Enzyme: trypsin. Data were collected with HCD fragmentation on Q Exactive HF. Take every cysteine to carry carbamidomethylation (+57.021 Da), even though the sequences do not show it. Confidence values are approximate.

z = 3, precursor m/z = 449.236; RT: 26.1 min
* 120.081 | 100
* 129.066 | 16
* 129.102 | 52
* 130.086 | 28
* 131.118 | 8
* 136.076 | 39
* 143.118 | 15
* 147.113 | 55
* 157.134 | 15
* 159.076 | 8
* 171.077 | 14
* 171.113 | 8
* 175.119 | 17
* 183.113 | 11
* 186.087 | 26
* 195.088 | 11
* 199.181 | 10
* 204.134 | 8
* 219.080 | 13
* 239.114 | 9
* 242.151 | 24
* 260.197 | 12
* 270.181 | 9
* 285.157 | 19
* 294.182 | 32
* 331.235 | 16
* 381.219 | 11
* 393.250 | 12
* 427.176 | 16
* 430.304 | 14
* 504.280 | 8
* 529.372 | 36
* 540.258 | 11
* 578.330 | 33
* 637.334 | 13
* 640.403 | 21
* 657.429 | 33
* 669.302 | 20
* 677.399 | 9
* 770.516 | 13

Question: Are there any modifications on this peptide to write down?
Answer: No, there is none to report.

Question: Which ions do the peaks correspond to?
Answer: 147.113 y1 +K, 294.182 y2 +F, 393.250 y3 +V, 578.330 y5 +GQ, 677.399 y6 +V, 427.176 b4, 540.258 b5 +I, 669.302 b6 +E, 129.102 y1-H2O, 130.086 y1-NH3, 504.280 y4-NH3, 285.157 internal VGQ, 120.081 immonium F

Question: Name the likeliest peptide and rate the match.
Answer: MTHGIEVGQVFK
Confidence in the match: near certain

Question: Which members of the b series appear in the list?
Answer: b4, b5 and b6.

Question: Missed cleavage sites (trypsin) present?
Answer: There are none.

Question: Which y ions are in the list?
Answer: y1, y2, y3, y5 and y6.